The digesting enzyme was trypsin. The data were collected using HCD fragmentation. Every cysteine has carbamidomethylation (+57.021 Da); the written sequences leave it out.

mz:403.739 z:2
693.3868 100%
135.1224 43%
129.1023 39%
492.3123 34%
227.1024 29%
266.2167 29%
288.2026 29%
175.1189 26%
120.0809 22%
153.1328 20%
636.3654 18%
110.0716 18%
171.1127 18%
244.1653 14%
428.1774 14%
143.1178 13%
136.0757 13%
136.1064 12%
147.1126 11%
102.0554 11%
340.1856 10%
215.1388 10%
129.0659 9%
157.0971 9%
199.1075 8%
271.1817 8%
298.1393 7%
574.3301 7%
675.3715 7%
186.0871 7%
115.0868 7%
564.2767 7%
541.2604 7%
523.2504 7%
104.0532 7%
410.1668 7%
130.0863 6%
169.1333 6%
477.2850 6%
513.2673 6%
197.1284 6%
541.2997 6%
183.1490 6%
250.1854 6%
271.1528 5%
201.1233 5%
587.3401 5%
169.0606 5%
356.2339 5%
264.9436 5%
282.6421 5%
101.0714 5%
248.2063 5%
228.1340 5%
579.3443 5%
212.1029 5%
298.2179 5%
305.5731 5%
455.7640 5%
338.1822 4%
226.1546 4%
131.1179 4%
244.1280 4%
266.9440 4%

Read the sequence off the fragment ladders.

Precursor m/z 403.739 at 2+ works out to 805.463 Da neutral mass.

Take water plus a proton (19.018) as the start and read the y series from the C-terminus:
y1 153.1328: +134.1150 = K(+6.02)
y2 266.2167: +113.0839 = L/I
y4 492.3123: +226.0956 = a gap consistent with E + P
y5 579.3443: +87.0320 = S
y6 636.3654: +57.0211 = G
y7 693.3868: +57.0214 = G
From the final y ion to the full peptide (MH+): 113.08 = L/I

In the b series, reading runs from the N-terminus and begins at a proton (1.007):
b2 171.1127: +170.1054 = a gap consistent with A + V, or G + L/I
b3 228.1340: +57.0213 = G
b 541.2604: +313.1264 = a gap, left open
Difference between MH+ less water and the last b ion: 247.20 = a gap, left open

From these steps alone: LGGS{226.0956}LK[Label:13C(6)]. I and L are not distinguished.

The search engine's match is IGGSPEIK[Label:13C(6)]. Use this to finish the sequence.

PE weighs 226.095, for the gap of 226.0956.
Whole peptide: calculated 805.464 Da, measured 805.463.

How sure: near certain
Explained peaks: {"693.39": "y7", "135.12": "y1-H2O", "492.31": "y4", "266.22": "y2", "153.13": "y1", "636.37": "y6", "171.11": "b2", "143.12": "a2", "136.11": "y1-NH3", "102.06": "Imm-E", "340.19": "int(PEI)", "675.37": "y7-H2O", "541.26": "b6", "523.25": "b6-H2O", "513.27": "a6", "248.21": "y2-H2O", "228.13": "b3", "579.34": "y5"}